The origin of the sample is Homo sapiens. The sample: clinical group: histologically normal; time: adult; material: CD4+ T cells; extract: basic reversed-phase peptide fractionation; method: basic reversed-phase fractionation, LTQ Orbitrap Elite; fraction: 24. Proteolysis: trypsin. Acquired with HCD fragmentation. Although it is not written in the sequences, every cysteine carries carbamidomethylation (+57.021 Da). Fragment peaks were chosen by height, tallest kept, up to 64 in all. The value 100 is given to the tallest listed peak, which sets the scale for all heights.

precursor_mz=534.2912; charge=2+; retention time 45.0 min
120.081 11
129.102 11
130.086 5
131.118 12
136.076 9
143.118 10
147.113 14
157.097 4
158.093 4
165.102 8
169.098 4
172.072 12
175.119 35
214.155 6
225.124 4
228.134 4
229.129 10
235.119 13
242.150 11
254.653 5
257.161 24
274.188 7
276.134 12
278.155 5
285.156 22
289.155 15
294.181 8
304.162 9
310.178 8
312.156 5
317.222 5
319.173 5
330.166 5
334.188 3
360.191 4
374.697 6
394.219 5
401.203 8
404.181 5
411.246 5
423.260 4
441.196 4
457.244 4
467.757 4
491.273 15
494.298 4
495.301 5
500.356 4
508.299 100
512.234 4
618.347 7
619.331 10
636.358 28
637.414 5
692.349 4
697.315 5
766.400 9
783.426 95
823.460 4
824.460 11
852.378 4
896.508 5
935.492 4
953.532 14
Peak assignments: [(120.081, "F immonium"), (158.093, "y1-NH3"), (172.072, "b2"), (175.119, "y1"), (235.119, "internal-PH"), (254.653, "y4++"), (257.161, "a3"), (274.188, "y2"), (276.134, "internal-FQ"), (285.156, "b3"), (334.188, "internal-PHV"), (394.219, "y3-NH3"), (411.246, "y3"), (491.273, "y4-NH3"), (508.299, "y4"), (619.331, "y5-NH3"), (636.358, "y5"), (766.400, "y6-NH3"), (783.426, "y6"), (896.508, "y7"), (953.532, "y8")]
Proposed sequence: [Carbamyl]-AGIFQPHVR
Confidence: 0.99
Next best: none
Modified residues: carbamylation on the N-terminus; Calculated mass: 1066.5672 Da; Error: +0.6 ppm; Matched intensity: 61%; Cleavages seen: 8 of 8; Protein: Nuclear pore complex protein Nup155 (NUP155, O75694); Order not fixed by the main ion series: none